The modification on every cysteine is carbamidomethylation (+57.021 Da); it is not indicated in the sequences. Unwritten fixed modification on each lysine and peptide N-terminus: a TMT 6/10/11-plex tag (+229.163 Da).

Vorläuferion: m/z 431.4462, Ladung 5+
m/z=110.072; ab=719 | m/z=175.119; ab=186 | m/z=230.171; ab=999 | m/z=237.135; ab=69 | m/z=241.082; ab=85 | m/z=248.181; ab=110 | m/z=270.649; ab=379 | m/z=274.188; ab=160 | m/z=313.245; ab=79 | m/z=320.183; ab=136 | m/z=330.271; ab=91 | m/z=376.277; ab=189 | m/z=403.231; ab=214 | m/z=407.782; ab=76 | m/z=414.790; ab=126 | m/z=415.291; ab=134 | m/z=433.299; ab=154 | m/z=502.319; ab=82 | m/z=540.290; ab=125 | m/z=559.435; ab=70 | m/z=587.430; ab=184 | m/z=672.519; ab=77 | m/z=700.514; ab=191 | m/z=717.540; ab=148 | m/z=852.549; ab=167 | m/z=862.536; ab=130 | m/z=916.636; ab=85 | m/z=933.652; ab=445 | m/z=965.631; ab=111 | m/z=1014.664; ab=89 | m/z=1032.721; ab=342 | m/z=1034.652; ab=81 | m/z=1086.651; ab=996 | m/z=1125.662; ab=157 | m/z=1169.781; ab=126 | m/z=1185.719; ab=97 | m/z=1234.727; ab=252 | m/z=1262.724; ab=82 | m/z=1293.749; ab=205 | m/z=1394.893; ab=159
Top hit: KQHICHIQGCGK 0.99
Mods: only the fixed ones; Calculated monoisotopic mass: 2152.1966 Da; Bond coverage: 7 of 11; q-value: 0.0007; From protein: Transcription factor Sp1 (SP1, P08047); Observed mass: 2152.195 Da; Order taken from the database: Q2-H3, I7-C10
Fragment annotation:
- 376.277: y1
- 433.299: y2
- 587.430: b1
- 852.549: b3
- 965.631: b4
- 1125.662: b5
- 1262.724: b6
- 415.291: y2-H2O
- 559.435: a1
- 1234.727: a6
- 110.072: imm(H)
- 230.171: cleaved tag

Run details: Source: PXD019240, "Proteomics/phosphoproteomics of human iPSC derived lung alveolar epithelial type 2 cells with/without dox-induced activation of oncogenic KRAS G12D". The origin of the sample is Homo sapiens. Recorded for this sample: strain: iPSC line with NKX2-1 GFP and SFTPC tdTomato reporters; material: iPSC-derived alveolar epithelial type 2 cells; genotype: doxycycline-inducible KRAS G12D in AAVS1; extract: whole proteome; tmt mix: doxycycline vs vehicle. The protein sample was treated with trypsin for digestion. Note that the instrument was Q Exactive HF-X. The software merged each recognised isotope cluster into one peak at charge 1.